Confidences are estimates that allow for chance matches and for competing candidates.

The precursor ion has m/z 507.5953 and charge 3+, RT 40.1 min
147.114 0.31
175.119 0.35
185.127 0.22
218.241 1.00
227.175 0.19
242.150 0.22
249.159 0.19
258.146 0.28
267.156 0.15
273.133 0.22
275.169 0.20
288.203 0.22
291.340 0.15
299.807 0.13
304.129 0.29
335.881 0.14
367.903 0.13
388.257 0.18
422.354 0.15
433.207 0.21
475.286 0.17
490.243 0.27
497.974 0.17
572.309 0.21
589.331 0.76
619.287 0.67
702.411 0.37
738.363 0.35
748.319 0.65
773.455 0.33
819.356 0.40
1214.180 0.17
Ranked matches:
* REFGEEALNSLQK - firm, 99%
Modified residues: none; Molecular formula: C65H105N19O23; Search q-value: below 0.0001; From protein: Nudix hydrolase 9 (NUDT9, F6RY34); Species: Bos taurus; Measured neutral mass: 1519.764 Da
Fragment assignments:
ion	m/z
y(1)+	147.114
y(2)+	275.169
y(3)+	388.257
y(4)+	475.286
y(5)+	589.331
y(6)+	702.411
y(7)+	773.455
b(4)+	490.243
b(5)+	619.287
b(6)+	748.319
b(7)+	819.356
y(2)-NH3+	258.146
y(5)-NH3+	572.309
internal AL	185.127
internal LQ	242.150

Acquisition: Taxon: Bos taurus. The sample: material: anterior pituitary; time: 21 weeks of age. The proteins underwent trypsin digestion. MS/MS on Q Exactive HF, fragmentation by HCD.